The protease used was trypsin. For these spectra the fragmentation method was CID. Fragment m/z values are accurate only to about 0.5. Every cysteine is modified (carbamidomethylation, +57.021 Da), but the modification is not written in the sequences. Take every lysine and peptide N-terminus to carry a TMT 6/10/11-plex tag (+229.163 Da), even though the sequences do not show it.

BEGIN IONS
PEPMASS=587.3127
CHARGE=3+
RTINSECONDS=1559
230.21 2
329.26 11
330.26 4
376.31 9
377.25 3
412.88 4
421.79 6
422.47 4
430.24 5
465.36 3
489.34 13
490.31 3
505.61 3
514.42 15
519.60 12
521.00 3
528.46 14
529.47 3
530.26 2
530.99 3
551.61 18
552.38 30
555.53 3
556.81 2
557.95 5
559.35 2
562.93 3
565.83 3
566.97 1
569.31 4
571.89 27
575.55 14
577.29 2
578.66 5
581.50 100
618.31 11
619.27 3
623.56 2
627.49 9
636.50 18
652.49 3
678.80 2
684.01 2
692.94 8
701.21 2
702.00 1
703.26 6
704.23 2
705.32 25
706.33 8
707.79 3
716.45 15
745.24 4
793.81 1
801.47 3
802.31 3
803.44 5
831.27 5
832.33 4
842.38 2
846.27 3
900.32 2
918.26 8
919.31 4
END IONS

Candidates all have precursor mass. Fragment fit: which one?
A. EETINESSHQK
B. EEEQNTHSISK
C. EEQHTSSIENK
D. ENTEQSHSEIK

Candidate D, ENTEQSHSEIK. Matched fragment ions of the b and y series: 6 for A, 6 for B, 8 for C and 16 for D.

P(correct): 99%
Matched peaks:
376.31 y1
489.34 y2
618.31 y3
705.32 y4
842.38 y5
421.79 y5^2
465.36 y6^2
703.26 b4
831.27 b5
918.26 b6
528.46 b7^2
571.89 b8^2
636.50 b9^2
692.94 b10^2
581.50 p-H2O^3
377.25 y1+i
490.31 y2+i
619.27 y3+i
704.23 b4+i
706.33 y4+i
919.31 b6+i